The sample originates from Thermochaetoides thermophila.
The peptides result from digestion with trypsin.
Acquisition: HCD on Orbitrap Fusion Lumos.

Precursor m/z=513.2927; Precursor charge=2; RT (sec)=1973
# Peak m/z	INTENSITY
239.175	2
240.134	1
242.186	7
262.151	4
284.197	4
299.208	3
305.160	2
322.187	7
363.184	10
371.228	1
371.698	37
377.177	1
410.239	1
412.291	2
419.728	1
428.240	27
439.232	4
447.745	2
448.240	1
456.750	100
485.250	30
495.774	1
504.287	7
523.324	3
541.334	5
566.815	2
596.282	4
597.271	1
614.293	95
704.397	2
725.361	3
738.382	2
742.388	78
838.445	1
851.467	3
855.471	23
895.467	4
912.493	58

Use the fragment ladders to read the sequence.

At charge 2+, a precursor m/z of 513.2927 gives a neutral mass of 1024.571 Da.

With water plus a proton (19.018) as the starting point, the y ladder from the C-terminus reads:
y2 322.187: +303.169 = maybe F + R; order not shown
y3 485.250: +163.063 = Y
y4 614.293: +129.043 = E
y5 742.388: +128.095 = K
y6 855.471: +113.083 = L/I
y7 912.493: +57.022 = G
What is left from the last y ion to MH+: 113.09 = L/I

b ladder, read from the N-terminal end, beginning with a proton (1.007):
b? 284.197: +283.190 = a gap, not read here
b? 412.291: +128.094 = K
b? 541.334: +129.043 = E
b? 704.397: +163.063 = Y
b? 851.467: +147.070 = F
From the final b ion to the full peptide (MH+, water subtracted): 156.10 = R

Result: IGLKEYFR, 1024.571 Da (calculated). The ladders do not distinguish L from I.

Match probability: 99%
Marked peaks: y2 322.187, y3 485.250, y4 614.293, y5 742.388, y5++ 371.698, y6 855.471, y6++ 428.240, y7 912.493, y7++ 456.750, b3 284.197, b4 412.291, b5 541.334, b6 704.397, b7 851.467, y2-NH3 305.160, y4-H2O 596.282, y4-NH3 597.271, y5-NH3 725.361, y5-NH3++ 363.184, y6-NH3 838.445, y6-NH3++ 419.728, y7-NH3 895.467, y7-H2O++ 447.745, y7-NH3++ 448.240, b5-H2O 523.324, precursor-H2O++ 504.287, int LK 242.186, int GLK 299.208, int LKE 371.228